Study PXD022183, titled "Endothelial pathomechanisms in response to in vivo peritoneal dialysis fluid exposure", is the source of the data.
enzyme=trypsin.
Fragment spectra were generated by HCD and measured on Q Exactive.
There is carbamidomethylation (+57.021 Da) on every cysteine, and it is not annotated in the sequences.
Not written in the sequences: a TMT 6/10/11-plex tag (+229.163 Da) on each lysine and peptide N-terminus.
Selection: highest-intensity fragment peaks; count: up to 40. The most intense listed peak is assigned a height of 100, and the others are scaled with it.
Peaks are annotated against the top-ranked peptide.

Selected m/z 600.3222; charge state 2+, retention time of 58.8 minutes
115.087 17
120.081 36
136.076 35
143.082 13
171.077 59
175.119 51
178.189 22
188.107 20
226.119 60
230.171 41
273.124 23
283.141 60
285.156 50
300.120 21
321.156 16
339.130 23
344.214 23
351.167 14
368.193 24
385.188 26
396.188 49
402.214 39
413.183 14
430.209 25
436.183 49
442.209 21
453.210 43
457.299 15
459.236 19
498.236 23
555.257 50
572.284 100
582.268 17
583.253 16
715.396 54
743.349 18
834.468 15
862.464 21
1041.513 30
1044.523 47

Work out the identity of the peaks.
y1 (175.119); y6 (743.349); b1 (344.214); b2 (457.299); b5 (715.396); b6 (862.464); y2-NH3 (321.156); y4-NH3 (582.268); a6 (834.468); imm F (120.081); imm Y (136.076); cleaved tag (230.171)

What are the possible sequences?
NISGNFYR, probability 99%

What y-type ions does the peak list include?
y1 and y6.